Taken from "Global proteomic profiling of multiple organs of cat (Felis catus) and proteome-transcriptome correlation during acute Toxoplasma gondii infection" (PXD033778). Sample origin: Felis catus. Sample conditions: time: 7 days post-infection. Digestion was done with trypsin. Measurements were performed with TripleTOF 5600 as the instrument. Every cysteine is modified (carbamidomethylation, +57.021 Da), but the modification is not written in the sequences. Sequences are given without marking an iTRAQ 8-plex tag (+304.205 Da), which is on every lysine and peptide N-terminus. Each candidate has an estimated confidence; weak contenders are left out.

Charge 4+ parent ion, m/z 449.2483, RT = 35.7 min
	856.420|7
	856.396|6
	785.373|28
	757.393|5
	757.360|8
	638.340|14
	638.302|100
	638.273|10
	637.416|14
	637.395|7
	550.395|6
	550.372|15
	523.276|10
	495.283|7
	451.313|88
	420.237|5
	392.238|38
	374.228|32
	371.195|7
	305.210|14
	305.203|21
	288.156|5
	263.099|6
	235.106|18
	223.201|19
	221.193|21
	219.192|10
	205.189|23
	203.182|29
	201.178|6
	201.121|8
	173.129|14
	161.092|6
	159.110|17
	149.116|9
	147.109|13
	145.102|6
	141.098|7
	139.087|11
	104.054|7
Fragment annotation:
104.054	immonium M
201.121	int SL
235.106	int DF-CO
263.099	int DF
305.210	whole tag
392.238	b1
451.313	y1
495.283	a2
523.276	b2
550.395	y2
637.416	y3
638.302	b3
785.373	b4
856.420	b5
Call: SMDFATSLSVK - almost certain, 99%
Modifications: only the fixed ones; Formula: C65[13C]14H132N18[15N]2O24S; Precursor error: -11.9 ppm; Bonds covered: 8 of 10; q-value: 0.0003; Protein's organism: Felis catus; Observed mass: 1792.964 Da